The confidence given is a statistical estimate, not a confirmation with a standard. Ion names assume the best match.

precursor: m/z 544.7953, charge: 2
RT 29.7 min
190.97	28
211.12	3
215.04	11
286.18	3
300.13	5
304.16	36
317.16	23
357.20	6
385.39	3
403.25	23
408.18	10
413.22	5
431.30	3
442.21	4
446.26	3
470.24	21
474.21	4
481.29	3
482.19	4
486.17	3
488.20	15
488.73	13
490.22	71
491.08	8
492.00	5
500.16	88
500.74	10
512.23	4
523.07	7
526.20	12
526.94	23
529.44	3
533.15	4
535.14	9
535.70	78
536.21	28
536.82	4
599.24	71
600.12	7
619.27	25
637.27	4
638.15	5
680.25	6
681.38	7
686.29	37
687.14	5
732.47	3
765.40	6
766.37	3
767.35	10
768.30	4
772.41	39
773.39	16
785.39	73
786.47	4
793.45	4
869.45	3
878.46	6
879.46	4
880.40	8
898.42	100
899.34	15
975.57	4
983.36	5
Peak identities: 190.97 = y2 | 211.12 = b2-H2O | 286.18 = y3-H2O | 304.16 = y3 | 357.20 = b3 | 403.25 = y4 | 442.21 = a4 | 470.24 = b4 | 490.22 = y5 | 491.08 = y5+i | 535.70 = precursor-H2O²⁺ | 599.24 = b5 | 600.12 = b5+i | 619.27 = y6 | 686.29 = b6 | 687.14 = b6+i | 732.47 = y7 | 767.35 = b7-H2O | 785.39 = b7 | 786.47 = b7+i | 880.40 = b8-H2O | 898.42 = b8 | 899.34 = b8+i | 975.57 = y9
Suggested sequence: LDQIESVITA
Match confidence: near certain, 99%
Other possibilities: none
Mods: none
Elemental formula: C47H81N11O18
Calculated mass: 1087.5761 Da
Precursor mass error: -0.1 ppm
Matched intensity: 61%
Bond coverage: 7 of 9
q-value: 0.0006
Protein match: Inter-alpha-trypsin inhibitor heavy chain H2 (ITIH2, P19823)
Species: Homo sapiens
Order taken from the database: D2-Q3, T9-A10

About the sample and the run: The sample was obtained from Homo sapiens. Sample details: material: blood serum; extract: monomeric IgA1 fraction. Protein digestion was performed with trypsin. Mass spectrometer: LTQ Orbitrap Velos. MS2 resolution: low (0.5 m/z tolerance).